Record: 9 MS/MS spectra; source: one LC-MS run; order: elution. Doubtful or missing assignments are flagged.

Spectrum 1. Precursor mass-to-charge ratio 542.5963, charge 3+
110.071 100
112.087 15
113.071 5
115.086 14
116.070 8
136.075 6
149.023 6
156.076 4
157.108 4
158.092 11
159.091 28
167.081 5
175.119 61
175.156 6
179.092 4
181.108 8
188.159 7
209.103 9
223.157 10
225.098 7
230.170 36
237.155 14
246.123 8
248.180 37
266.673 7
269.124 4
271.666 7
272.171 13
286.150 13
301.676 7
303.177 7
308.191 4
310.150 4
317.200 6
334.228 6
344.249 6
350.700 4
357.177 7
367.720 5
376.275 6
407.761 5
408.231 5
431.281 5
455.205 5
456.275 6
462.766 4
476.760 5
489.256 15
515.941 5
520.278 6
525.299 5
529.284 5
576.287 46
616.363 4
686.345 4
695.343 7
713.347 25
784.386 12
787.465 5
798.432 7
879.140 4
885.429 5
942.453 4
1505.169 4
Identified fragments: 175.119: y1 +R, 303.177: y2 +Q, 489.256: y3 +W, 576.287: y4 +S, 713.347: y5 +H, 357.177: y5(2+), 784.386: y6 +A, 885.429: y7 +T, 317.200: b1 +(tmt)-S, 237.155: b2(2+) +R, 157.108: y1-H2O, 158.092: y1-NH3, 286.150: y2-NH3, 456.275: b2-NH3, 271.666: b3-H3PO4(2+), 408.231: b6-H3PO4(2+), 476.760: b7-H3PO4(2+), 520.278: b8-H3PO4(2+), 181.108: internal-AH-CO, 209.103: internal-AH, 225.098: internal-HS, 310.150: internal-TAH, 110.071: imm(H), 112.087: imm(R-NH3), 159.091: imm(W), 230.170: whole tag
Putative peptide: (tmt)-SRS(ph)TTAHSWQR 90%; else (tmt)-SRST(ph)TAHSWQR 5%
The peaks do not settle the modification site.
Share of listed intensity explained: 64%; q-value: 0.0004; Measured neutral mass: 1624.767 Da

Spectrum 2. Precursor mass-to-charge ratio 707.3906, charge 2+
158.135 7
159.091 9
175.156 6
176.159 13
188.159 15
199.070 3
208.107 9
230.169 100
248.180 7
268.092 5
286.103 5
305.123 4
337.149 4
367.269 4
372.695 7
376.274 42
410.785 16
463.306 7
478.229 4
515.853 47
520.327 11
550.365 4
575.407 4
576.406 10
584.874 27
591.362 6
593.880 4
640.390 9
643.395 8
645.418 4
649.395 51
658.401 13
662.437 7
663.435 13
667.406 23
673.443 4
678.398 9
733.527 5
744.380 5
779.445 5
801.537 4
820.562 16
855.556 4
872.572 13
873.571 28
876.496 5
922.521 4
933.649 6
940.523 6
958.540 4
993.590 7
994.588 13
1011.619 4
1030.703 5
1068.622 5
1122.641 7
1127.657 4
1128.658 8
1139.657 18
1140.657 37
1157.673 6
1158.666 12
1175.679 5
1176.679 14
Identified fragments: 376.274: y1 +K(tmt), 733.527: y2 +K(tmt), 820.562: y3 +S, 933.649: y4 +L, 1030.703: y5 +P, 515.853: y5(2+), 550.365: y6-H3PO4(2+), 593.880: y7-H3PO4(2+), 199.070: b2-H2O, 286.103: b3-H3PO4, 940.523: b7-H3PO4, 658.401: precursor-H3PO4(2+), 230.169: whole tag
Putative peptide: (ac)-SSS(ph)PLSK(tmt)K(tmt) 98%
Share of listed intensity explained: 33%; Measured neutral mass: 1412.767 Da

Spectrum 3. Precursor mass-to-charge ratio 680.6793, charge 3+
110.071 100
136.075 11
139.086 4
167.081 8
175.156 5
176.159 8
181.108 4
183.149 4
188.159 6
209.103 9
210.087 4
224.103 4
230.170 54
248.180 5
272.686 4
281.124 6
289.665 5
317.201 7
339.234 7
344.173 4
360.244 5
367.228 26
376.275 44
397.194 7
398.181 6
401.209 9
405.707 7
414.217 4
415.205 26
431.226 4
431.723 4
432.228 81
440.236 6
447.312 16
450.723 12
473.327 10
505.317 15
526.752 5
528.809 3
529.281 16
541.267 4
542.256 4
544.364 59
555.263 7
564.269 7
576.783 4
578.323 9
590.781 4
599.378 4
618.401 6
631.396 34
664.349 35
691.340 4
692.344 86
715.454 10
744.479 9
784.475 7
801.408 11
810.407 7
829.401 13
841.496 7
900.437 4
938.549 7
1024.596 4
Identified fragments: 376.275: y1 +K(tmt), 447.312: y2 +A, 544.364: y3 +P, 272.686: y3(2+), 631.396: y4 +S, 744.479: y5 +L, 317.201: b1 +(tmt)-S, 432.228: b2 +D, 529.281: b3 +P, 692.344: b4 +Y, 829.401: b5 +H, 415.205: b5(2+), 900.437: b6 +A, 450.723: b6(2+), 414.217: b2-H2O, 564.269: b9-H3PO4(2+), 664.349: a4, 801.408: a5, 181.108: internal-HA-CO, 209.103: internal-HA, 398.181: internal-PYH, 110.071: imm(H), 136.075: imm(Y), 230.170: whole tag
Putative peptide: (tmt)-SDPYHAT(ph)SGALSPAK(tmt) 60%; else (tmt)-SDPYHATS(ph)GALSPAK(tmt) 35%
The peaks do not settle the modification site.
Measured neutral mass: 2039.016 Da

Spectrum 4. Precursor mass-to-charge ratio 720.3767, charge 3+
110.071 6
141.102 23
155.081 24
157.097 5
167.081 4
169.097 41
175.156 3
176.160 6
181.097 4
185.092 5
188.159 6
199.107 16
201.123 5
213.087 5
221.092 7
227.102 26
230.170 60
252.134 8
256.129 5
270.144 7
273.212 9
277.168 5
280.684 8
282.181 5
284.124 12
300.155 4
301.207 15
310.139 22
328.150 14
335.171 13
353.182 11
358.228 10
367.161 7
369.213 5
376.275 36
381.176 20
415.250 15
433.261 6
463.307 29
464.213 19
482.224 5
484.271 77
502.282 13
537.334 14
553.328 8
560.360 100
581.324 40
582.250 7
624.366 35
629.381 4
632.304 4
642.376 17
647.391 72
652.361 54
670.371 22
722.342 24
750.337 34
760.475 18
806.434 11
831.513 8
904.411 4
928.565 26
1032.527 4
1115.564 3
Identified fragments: 376.275: y1 +K(tmt), 463.307: y2 +S, 560.360: y3 +P, 280.684: y3(2+), 647.391: y4 +S, 760.475: y5 +I, 831.513: y6 +A, 928.565: y7 +P, 301.207: b1 +(tmt)-A, 358.228: b2 +G, 415.250: b3 +G, 582.250: b4 +S(ph), 750.337: b6 +PA, 904.411: b8 +PG, 629.381: y4-H2O, 484.271: b4-H3PO4, 581.324: b5-H3PO4, 652.361: b6-H3PO4, 806.434: b8-H3PO4, 1032.527: b10-H3PO4, 273.212: a1, 722.342: a6, 141.102: internal-PA-CO, 155.081: internal-PG, 157.097: internal-SP-CO, 167.081: internal-SP-H2O, 169.097: internal-PA, 181.097: internal-TP-H2O, 185.092: internal-SP, 199.107: internal-TP, 201.123: internal-IS, 227.102: internal-PE, 252.134: internal-PGP, 270.144: internal-TPA, 282.181: internal-PAI, 284.124: internal-GPE, 310.139: internal-PET-H2O, 328.150: internal-PET, 369.213: internal-PAIS, 381.176: internal-PGPE, 482.224: internal-PGPET, 230.170: whole tag
Putative peptide: (tmt)-AGGS(ph)PAPGPETPAISPSK(tmt) 99%
Share of listed intensity explained: 81%; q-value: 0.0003; Measured neutral mass: 2158.108 Da

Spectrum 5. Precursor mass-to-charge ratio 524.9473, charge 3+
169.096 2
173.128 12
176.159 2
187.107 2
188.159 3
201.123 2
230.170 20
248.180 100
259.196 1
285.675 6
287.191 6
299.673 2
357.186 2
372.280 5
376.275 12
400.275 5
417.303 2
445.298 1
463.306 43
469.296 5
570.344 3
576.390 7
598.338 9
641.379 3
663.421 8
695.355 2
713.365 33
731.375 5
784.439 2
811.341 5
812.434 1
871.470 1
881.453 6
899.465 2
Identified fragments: 376.275: y1 +K(tmt), 463.306: y2 +S, 576.390: y3 +I, 663.421: y4 +S, 287.191: b1 +(tmt)-G, 400.275: b2 +L, 811.341: b5 +S(ph)ED, 445.298: y2-H2O, 469.296: b3-H3PO4, 598.338: b4-H3PO4, 713.365: b5-H3PO4, 812.434: b6-H3PO4, 899.465: b7-H3PO4, 259.196: a1, 372.280: a2, 169.096: internal-VS-H2O, 173.128: internal-SI-CO, 187.107: internal-VS, 201.123: internal-SI, 230.170: whole tag
Putative peptide: (tmt)-GLS(ph)EDVSISK(tmt) 99%
Share of listed intensity explained: 57%; Measured neutral mass: 1571.820 Da

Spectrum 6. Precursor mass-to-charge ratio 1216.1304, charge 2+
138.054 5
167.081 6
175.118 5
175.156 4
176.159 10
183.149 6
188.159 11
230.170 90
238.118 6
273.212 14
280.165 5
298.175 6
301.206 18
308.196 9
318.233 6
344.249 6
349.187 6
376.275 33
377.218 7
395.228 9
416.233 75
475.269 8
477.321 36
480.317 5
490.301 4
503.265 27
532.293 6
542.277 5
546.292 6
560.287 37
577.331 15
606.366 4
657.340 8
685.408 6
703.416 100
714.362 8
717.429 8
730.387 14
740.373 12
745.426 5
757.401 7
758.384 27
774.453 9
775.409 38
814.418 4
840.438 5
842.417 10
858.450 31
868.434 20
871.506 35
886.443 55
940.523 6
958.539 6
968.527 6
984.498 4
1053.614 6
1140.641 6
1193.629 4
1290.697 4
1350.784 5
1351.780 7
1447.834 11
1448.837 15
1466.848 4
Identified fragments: 376.275: y1 +K(tmt), 477.321: y2 +T, 606.366: y3 +E, 703.416: y4 +P, 774.453: y5 +A, 871.506: y6 +P, 301.206: b1 +(tmt)-A, 416.233: b2 +D, 503.265: b3 +S, 560.287: b4 +G, 657.340: b5 +P, 758.384: b6 +T, 886.443: b7 +Q, 1193.629: b10 +PPL, 685.408: y4-H2O, 940.523: y7-H3PO4, 1053.614: y8-H3PO4, 1140.641: y9-H3PO4, 1350.784: y11-H3PO4, 1447.834: y12-H3PO4, 542.277: b4-H2O, 740.373: b6-H2O, 868.434: b7-H2O, 273.212: a1, 475.269: a3, 532.293: a4, 730.387: a6, 858.450: a7, 280.165: internal-PLS-H2O, 298.175: internal-PLS, 308.196: internal-PPL, 395.228: internal-PPLS, 230.170: whole tag, 1351.780: y11-H3PO4 isotope, 1448.837: y12-H3PO4 isotope
Putative peptide: (tmt)-ADSGPTQPPLSLS(ph)PAPETK(tmt) 70%; else (tmt)-ADSGPTQPPLS(ph)LSPAPETK(tmt) 30%
The peaks do not settle the modification site.
Measured neutral mass: 2430.246 Da

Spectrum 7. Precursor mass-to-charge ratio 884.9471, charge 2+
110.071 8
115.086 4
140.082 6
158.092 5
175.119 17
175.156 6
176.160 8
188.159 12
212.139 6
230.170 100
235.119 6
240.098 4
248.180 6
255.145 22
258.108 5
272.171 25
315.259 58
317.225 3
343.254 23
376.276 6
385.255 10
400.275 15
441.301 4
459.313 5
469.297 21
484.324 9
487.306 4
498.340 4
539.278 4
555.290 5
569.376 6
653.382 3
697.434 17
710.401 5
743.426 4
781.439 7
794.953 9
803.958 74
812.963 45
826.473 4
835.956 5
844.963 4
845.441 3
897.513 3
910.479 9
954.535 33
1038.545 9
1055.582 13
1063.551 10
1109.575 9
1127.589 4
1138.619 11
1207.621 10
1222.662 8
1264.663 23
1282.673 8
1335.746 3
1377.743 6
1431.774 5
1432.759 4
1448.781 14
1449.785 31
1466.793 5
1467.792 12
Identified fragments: 175.119: y1 +R, 272.171: y2 +P, 385.255: y3 +L, 498.340: y4 +L, 569.376: y5 +A, 697.434: y6 +Q, 826.473: y7 +E, 897.513: y8 +A, 954.535: y9 +G, 1055.582: y10 +T, 343.254: b1 +(tmt)-I, 400.275: b2 +G, 158.092: y1-NH3, 255.145: y2-NH3, 1138.619: y11-CH4SO, 469.297: b3-H3PO4, 845.441: b7-H3PO4, 315.259: a1, 539.278: a3, 835.956: precursor-H3PO4(2+), 240.098: internal-GAE-H2O, 258.108: internal-GAE, 230.170: whole tag
Putative peptide: (tmt)-IGS(ph)M(ox)TGAEQALLPR 95%
Share of listed intensity explained: 49%; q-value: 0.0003; Measured neutral mass: 1767.880 Da

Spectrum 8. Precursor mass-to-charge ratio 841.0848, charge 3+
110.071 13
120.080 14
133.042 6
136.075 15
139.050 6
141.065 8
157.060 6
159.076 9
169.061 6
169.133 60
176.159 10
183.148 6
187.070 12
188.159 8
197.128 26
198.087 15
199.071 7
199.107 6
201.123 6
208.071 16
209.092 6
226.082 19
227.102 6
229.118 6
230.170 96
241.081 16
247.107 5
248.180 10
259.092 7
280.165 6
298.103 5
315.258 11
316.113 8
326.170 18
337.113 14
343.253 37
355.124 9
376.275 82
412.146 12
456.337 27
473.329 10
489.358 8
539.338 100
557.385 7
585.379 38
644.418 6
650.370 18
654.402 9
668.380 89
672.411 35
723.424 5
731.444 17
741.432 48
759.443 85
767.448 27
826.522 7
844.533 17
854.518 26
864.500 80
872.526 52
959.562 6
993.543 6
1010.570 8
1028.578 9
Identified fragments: 376.275: y1 +K(tmt), 539.338: y2 +Y, 668.380: y3 +E, 767.448: y4 +V, 864.500: y5 +P, 993.543: y6 +E, 343.253: b1 +(tmt)-L, 456.337: b2 +L, 585.379: b3 +E, 672.411: b4 +S, 759.443: b5 +S, 872.526: b6 +L, 959.562: b7 +S, 650.370: y3-H2O, 654.402: b4-H2O, 741.432: b5-H2O, 854.518: b6-H2O, 1028.578: b8-H3PO4, 315.258: a1, 557.385: a3, 644.418: a4, 731.444: a5, 844.533: a6, 159.076: internal-EG-CO, 169.061: internal-EG-H2O, 169.133: internal-PV-CO, 187.070: internal-EG, 197.128: internal-PV, 199.107: internal-EP-CO, 201.123: internal-SL, 209.092: internal-EP-H2O, 227.102: internal-EP, 229.118: internal-VE, 241.081: internal-EE-H2O, 259.092: internal-EE, 298.103: internal-EGE-H2O, 316.113: internal-EGE, 326.170: internal-EPV, 136.075: imm(Y), 230.170: whole tag
Putative peptide: (tmt)-LLESSLSS(ph)SEGEEPVEYK(tmt) 55%; else (tmt)-LLESSLSSS(ph)EGEEPVEYK(tmt) 40%
The peaks do not settle the modification site.
Measured neutral mass: 2520.233 Da

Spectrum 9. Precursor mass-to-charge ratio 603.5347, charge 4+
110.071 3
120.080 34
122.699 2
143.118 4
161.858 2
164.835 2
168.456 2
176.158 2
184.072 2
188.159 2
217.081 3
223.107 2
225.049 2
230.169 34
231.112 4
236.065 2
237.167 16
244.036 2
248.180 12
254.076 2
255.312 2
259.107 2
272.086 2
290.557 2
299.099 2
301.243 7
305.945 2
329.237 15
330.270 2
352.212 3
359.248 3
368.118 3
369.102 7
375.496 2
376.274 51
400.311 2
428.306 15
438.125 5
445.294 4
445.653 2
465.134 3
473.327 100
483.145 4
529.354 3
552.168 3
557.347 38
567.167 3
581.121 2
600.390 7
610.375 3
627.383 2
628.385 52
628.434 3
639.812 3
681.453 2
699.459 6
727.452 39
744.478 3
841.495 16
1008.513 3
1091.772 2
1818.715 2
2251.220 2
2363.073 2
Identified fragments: 376.274: y1 +K(tmt), 473.327: y2 +P, 237.167: y2(2+), 329.237: b1 +(tmt)-V, 428.306: b2 +V, 557.347: b3 +E, 628.385: b4 +A, 727.452: b5 +V, 841.495: b6 +N, 359.248: y1-NH3, 610.375: b4-H2O, 301.243: a1, 400.311: a2, 529.354: a3, 600.390: a4, 699.459: a5, 120.080: imm(F), 230.169: whole tag
Putative peptide: (tmt)-VVEAVNSDS(ph)DS(ph)EFGIPK(tmt) 50%; else (tmt)-VVEAVNS(ph)DSDS(ph)EFGIPK(tmt) 25%; else (tmt)-VVEAVNS(ph)DS(ph)DSEFGIPK(tmt) 25%
The peaks do not settle the modification site.
Measured neutral mass: 2410.110 Da

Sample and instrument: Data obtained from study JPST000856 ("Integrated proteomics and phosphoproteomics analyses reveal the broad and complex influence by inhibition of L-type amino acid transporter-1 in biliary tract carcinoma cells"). The sample was sourced from Homo sapiens. Conditions of this sample: strain: KKU-100; material: biliary tract cancer cells; extract: IMAC phosphopeptide enrichment. Protein digestion was performed with trypsin. For these measurements the instrument was Q Exactive.